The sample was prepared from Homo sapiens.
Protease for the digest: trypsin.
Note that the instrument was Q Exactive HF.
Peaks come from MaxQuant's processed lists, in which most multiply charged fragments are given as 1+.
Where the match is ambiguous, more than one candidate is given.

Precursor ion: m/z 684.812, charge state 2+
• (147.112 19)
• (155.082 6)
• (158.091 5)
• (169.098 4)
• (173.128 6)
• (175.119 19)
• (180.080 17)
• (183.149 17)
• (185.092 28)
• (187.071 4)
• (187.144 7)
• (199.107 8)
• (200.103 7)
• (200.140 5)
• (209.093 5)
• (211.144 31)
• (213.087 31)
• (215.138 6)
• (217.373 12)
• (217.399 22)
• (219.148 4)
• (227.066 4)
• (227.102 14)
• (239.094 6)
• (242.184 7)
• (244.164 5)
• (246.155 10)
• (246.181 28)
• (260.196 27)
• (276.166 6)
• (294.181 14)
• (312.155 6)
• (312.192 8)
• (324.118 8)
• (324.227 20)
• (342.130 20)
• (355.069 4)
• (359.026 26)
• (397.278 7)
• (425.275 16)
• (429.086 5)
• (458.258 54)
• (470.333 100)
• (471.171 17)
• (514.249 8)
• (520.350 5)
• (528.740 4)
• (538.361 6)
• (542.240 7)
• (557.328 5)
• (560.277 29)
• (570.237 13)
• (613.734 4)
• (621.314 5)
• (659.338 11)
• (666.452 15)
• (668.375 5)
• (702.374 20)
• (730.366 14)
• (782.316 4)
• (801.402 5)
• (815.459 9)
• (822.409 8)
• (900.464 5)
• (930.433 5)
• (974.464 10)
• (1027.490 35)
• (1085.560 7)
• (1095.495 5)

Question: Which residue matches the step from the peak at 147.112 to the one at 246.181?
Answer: The spacing of 99.069 matches valine (V), whose residue mass is 99.068.

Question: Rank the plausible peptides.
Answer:
* DPEPEDEVPDVK [99%]

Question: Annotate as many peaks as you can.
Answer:
* 147.112 = y1
* 185.092 = a2
* 213.087 = b2
* 246.181 = y2
* 312.155 = VPD internal
* 324.118 = b3-H2O
* 342.130 = b3
* 458.258 = y4
* 471.171 = EPED internal
* 514.249 = y9++
* 557.328 = y5
* 570.237 = PEDEV internal
* 801.402 = y7
* 930.433 = y8
* 1027.490 = y9

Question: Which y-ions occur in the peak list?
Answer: y1, y2, y4, y5, y7, y8 and y9.

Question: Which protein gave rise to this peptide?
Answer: Small ribosomal subunit protein uS5m (MRPS5, P82675), residues 394 to 405.

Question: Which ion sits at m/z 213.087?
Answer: The ion b2 accounts for m/z 213.087: the first 2 residues (DP), charge 1+.

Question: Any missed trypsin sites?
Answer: No missed cleavages.